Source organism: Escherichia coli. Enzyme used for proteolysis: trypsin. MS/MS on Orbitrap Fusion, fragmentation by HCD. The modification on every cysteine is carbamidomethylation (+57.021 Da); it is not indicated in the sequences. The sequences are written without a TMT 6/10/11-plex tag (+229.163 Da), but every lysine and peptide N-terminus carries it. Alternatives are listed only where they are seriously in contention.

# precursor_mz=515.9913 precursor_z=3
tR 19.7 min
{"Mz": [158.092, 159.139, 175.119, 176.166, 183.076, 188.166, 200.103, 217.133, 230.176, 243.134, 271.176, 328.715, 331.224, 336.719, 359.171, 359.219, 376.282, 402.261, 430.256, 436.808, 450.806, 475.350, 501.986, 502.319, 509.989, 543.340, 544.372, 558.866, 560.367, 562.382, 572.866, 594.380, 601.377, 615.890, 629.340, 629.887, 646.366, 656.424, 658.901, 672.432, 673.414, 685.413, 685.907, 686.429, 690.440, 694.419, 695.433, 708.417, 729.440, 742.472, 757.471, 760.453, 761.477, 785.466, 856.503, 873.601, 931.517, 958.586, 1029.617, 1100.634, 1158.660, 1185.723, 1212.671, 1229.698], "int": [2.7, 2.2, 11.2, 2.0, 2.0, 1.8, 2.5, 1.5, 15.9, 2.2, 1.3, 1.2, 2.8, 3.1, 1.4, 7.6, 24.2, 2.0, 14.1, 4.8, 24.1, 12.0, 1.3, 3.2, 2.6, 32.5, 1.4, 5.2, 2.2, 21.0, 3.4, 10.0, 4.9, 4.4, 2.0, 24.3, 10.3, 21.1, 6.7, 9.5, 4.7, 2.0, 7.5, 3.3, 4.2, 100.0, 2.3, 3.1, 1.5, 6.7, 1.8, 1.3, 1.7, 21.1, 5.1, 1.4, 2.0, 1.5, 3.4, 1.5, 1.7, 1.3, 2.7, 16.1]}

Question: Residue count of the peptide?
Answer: It has 10 residues.

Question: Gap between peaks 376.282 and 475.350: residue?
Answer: It works out to 99.068, which fits valine (V) (residue mass 99.068).

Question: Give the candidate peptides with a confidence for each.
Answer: EAILEAQSVK - fairly high, 90%

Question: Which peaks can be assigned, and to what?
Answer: a1 (331.224); y4-H2O(2+) (336.719); b1 (359.219); y1 (376.282); a2 (402.261); b2 (430.256); y2 (475.350); prec-H2O(3+) (509.989); b3 (543.340); y3-H2O (544.372); y3 (562.382); y9(2+) (594.380); b4 (656.424); y4-H2O (672.432); y4-NH3 (673.414); y4 (690.440); a5 (757.471); y5 (761.477); b5 (785.466); b6 (856.503)

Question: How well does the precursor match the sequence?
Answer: theoretical_mz=515.9799; error=+22.0 ppm.